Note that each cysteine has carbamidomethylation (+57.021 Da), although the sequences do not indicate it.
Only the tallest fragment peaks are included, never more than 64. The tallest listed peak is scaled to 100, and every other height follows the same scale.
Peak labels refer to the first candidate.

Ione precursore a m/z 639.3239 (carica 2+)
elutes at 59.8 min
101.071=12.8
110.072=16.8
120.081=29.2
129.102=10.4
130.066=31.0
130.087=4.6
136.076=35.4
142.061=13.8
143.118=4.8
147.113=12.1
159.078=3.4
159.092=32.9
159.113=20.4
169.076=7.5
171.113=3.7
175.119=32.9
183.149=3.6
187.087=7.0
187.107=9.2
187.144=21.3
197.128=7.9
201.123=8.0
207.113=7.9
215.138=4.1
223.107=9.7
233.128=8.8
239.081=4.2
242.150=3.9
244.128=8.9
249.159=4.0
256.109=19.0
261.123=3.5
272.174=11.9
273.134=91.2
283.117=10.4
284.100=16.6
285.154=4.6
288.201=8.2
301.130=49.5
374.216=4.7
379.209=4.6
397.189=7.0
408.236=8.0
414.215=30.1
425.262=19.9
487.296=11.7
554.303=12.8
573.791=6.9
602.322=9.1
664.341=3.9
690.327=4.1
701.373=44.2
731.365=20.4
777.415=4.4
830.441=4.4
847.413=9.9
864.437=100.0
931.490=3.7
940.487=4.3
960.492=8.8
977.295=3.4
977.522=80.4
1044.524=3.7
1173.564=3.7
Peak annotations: y1 +R at 175.12 | y2 +L at 288.20 | y3 +H at 425.26 | y4 +E at 554.30 | y5 +F at 701.37 | y6 +Y at 864.44 | y7 +L at 977.52 | b2 +NW at 301.13 | b3 +L at 414.22 | y3-NH3 at 408.24 | y6-NH3 at 847.41 | y7-NH3 at 960.49 | y8-NH3++ at 573.79 | b2-H2O at 283.12 | b2-NH3 at 284.10 | b3-NH3 at 397.19 | a2 at 273.13 | imm H at 110.07 | imm F at 120.08 | imm Y at 136.08 | imm W at 159.09
Ranked matches:
  NWLYFEHLR: 99%
Elemental formula: C62H84N16O14
Precursor error: -1.6 ppm
Intensity explained: 65%
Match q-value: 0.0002
From protein: Glucosidase II subunit alpha (GCS2alpha, Q7KMM4)
Organism: Drosophila melanogaster
Precursor neutral mass: 1276.633 Da

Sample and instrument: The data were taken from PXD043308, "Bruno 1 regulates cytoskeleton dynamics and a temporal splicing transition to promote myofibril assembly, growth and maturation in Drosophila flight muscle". Sampled organism(s): Drosophila melanogaster. Recorded for this sample: material: flight muscle. Proteins were subjected to digestion with trypsin. Fragment spectra were generated by HCD and measured on Q Exactive HF.